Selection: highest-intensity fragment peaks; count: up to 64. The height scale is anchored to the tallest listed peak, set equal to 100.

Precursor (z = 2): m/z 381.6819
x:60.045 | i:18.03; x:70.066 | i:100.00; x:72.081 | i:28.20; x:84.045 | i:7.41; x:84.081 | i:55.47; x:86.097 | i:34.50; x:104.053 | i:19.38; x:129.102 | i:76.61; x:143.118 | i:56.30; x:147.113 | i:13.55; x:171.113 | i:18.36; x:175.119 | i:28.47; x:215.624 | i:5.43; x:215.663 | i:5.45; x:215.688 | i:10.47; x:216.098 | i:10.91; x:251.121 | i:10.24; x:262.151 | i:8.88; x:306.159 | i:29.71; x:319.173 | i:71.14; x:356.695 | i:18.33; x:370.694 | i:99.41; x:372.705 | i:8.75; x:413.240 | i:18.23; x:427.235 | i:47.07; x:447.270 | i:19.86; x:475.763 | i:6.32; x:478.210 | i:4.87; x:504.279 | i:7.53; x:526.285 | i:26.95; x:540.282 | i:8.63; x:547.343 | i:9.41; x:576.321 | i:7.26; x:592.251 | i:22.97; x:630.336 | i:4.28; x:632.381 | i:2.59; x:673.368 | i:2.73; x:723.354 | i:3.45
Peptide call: AVNGDMR
Est. probability: 95%
Precursor mass error: +0.3 ppm | Backbone bonds with an ion: 4 of 6 | Neutral mass: 761.349 Da | Stretches of unproven order: A1-V2, G4-D5
Explained peaks: [(175.12, "y1"), (306.16, "y2"), (478.21, "y4"), (592.25, "y5"), (171.11, "b2"), (143.12, "a2"), (72.08, "Imm-V"), (104.05, "Imm-M")]

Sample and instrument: The sample was obtained from Mus musculus. The sample: material: nuclear extract; extract: GFP-trap immunoprecipitate. enzyme=trypsin. Spectra were acquired by HCD fragmentation; the instrument was Q Exactive HF-X.